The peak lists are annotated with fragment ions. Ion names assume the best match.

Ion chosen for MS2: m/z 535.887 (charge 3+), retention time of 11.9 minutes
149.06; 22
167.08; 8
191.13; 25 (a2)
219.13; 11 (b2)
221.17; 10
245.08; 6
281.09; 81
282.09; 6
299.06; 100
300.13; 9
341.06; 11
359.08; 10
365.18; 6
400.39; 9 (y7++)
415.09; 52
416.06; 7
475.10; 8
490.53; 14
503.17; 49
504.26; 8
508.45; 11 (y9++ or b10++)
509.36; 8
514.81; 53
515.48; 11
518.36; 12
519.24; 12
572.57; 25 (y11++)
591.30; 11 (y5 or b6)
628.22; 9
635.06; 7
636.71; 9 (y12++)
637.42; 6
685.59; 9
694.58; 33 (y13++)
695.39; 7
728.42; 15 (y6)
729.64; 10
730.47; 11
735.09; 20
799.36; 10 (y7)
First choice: M(ox)ADEAGSEAHREGET [almost certain, 99%]
Theoretical neutral mass: 1604.6373 Da; Bond coverage: 5 of 14; Observed mass: 1604.639 Da; Order not fixed by the main ion series: M1-A2, A5-E8, H10-T15

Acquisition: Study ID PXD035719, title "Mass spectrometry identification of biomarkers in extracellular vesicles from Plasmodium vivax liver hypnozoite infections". Experimental condition: material: plasma extracellular vesicles. Proteins were cut into peptides with trypsin. The instrument in this experiment was Orbitrap Fusion Lumos; ions were fragmented by HCD. Fragment tolerance: 0.5 m/z.